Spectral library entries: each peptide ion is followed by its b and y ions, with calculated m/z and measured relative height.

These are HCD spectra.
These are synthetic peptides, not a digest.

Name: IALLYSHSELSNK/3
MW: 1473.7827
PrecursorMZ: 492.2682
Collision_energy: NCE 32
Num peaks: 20
147.11 178 y1
185.13 999 b2
261.16 150 y2
298.21 318 b3
348.19 192 y3
407.71 330 y7++
411.30 7 b4
451.22 356 y8++
461.27 211 y4
532.75 837 y9++
589.30 729 y10++
590.31 100 y5
645.84 612 y11++
677.35 396 y6
681.36 554 y12++
814.41 315 y7
901.44 600 y8
1014.53 48 b9
1064.50 487 y9
1177.58 129 y10

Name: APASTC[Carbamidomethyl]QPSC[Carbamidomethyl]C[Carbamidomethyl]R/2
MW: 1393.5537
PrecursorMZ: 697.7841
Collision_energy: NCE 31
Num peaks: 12
169.10 366 b2
240.13 307 b3
327.17 89 b4
582.21 97 y4
662.27 787 y11++
679.27 999 y5
716.30 158 b7
807.32 270 y6
967.35 371 y7
1068.40 401 y8
1155.43 506 y9
1226.47 272 y10

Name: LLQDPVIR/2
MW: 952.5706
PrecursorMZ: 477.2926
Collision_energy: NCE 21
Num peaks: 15
175.12 49 y1
227.18 525 b2
242.67 23 y4++
288.20 22 y2
355.23 102 b3
364.21 374 y6++
387.27 12 y3
420.75 195 y7++
470.26 107 b4
484.32 324 y4
599.35 379 y5
666.38 12 b6
727.41 999 y6
779.47 16 b7
840.49 74 y7

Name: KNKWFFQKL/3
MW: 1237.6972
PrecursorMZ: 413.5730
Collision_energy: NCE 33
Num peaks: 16
132.10 583 y1
186.12 43 b3++
243.15 520 b2
260.20 999 y2
268.17 78 y4++
352.70 58 b5++
388.26 204 y3
426.23 83 b6++
535.32 447 y4
555.81 53 y8++
557.32 114 b4
682.39 225 y5
704.39 89 b5
851.46 216 b6
868.47 205 y6
979.51 71 b7